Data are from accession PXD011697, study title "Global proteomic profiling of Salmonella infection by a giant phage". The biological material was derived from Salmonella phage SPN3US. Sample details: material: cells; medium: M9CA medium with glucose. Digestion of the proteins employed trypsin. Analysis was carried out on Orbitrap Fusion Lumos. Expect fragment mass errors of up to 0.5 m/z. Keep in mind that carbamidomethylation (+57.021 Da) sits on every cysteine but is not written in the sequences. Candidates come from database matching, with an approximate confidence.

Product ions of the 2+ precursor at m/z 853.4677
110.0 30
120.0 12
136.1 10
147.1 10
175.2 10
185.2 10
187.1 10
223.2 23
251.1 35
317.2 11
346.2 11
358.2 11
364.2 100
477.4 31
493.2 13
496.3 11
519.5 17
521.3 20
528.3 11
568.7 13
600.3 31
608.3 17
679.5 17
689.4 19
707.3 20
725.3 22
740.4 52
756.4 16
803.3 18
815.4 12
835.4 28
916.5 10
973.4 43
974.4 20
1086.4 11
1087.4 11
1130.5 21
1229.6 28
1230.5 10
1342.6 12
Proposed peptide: LLHIVDEATNPWGIK 99%
Mods: none; Molecular formula: C79H124N20O22; Bond coverage: 8 of 14; Measured neutral mass: 1704.921 Da; Stretches of unproven order: D6-A8, T9-N10, P11-W12, G13-I14
Peak labels: y1 (147.1), y3 (317.2), y5 (600.3), y7 (815.4), y10 (1130.5), y11 (1229.6), y12 (1342.6), y13 2+ (740.4), b3 (364.2), b4 (477.4), b3-H2O (346.2), imm. H (110.0), y11 13C (1230.5)